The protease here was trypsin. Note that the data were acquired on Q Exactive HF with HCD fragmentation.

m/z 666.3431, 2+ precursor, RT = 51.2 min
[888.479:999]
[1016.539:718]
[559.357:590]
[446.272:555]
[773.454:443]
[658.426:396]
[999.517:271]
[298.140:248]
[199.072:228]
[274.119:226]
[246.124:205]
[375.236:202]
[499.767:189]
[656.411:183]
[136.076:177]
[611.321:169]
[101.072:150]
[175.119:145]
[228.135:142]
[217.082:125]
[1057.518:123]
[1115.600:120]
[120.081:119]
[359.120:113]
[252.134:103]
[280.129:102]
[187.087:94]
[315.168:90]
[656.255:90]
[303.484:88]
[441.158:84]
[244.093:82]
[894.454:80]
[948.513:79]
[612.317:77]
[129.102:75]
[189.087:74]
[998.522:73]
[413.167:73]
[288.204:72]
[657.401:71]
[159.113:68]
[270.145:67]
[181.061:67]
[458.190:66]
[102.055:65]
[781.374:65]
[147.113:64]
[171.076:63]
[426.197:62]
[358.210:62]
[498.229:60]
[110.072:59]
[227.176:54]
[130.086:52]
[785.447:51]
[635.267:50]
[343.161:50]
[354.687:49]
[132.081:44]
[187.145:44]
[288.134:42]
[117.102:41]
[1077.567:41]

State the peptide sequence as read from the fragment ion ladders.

The precursor appears at m/z 666.3431 with charge 2+; its neutral mass is 1330.672 Da.

y ladder (C-terminus first), start = water + proton (19.018):
y1 175.119: +156.101 = R
y2 288.204: +113.085 = L/I
y3 375.236: +87.032 = S
y4 446.272: +71.036 = A
y5 559.357: +113.085 = L/I
y6 658.426: +99.069 = V
y7 773.454: +115.028 = D
y8 888.479: +115.025 = D
y9 1016.539: +128.060 = Q
y10 1115.600: +99.061 = V
Last y ion to whole peptide (MH+): 216.08 = maybe C + L/I, or D + T, or E + S; order not shown

From these steps alone: [gap 216.08]VQDDVLASLR. Mass does not tell L from I, so L stands for either.

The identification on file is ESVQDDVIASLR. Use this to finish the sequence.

216.08 Da is ES, whose residues add up to 216.075.
Calculated mass 1330.673 Da; observed 1330.672 Da.

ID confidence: 99%
Fragment assignments: 888.479 y8, 1016.539 y9, 559.357 y5, 446.272 y4, 773.454 y7, 658.426 y6, 999.517 y9-17, 298.140 b3-18, 199.072 b2-18, 375.236 y3, 499.767 y9-18^2, 101.072 imm. Q, 175.119 y1, 228.135 VQ internal, 217.082 b2, 1115.600 y10, 359.120 QDD internal, 315.168 SVQ internal, 656.255 b6-18, 244.093 QD internal, 189.087 a2, 998.522 y9-18, 288.204 y2, 458.190 VQDD internal, 102.055 a1, 426.197 b4-18, 358.210 y3-17, 343.161 VQD internal